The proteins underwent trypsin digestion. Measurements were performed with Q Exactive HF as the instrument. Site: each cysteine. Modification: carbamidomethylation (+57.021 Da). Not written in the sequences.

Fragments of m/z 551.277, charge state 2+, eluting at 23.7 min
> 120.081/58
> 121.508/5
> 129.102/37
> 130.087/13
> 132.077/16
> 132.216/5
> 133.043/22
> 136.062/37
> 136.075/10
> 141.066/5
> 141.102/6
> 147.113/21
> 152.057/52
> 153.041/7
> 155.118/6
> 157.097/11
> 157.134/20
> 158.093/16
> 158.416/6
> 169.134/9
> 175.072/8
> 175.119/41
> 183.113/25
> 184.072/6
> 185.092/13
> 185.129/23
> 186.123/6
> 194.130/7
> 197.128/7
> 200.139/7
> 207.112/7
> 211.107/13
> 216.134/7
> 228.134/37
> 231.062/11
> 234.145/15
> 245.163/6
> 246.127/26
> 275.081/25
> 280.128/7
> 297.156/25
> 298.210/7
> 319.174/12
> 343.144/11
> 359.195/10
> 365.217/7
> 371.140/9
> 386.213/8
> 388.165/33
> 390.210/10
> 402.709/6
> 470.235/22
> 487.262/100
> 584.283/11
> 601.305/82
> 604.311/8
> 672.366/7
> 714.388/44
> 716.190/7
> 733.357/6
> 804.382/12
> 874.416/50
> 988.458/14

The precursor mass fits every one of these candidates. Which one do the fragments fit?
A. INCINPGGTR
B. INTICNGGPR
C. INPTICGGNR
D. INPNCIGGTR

Best fit: A
Counting the matched b and y ions gives 9 for A, 5 for B, 4 for C and 5 for D.

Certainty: 99%
Assignments: 133.043 = C(cam) immonium, 158.093 = y1-NH3, 175.119 = y1, 200.139 = a2, 211.107 = b2-NH3, 228.134 = b2, 275.081 = NC internal, 371.140 = b3-NH3, 388.165 = b3, 390.210 = y4, 470.235 = y5-NH3, 487.262 = y5, 584.283 = y6-NH3, 601.305 = y6, 714.388 = y7, 874.416 = y8, 988.458 = y9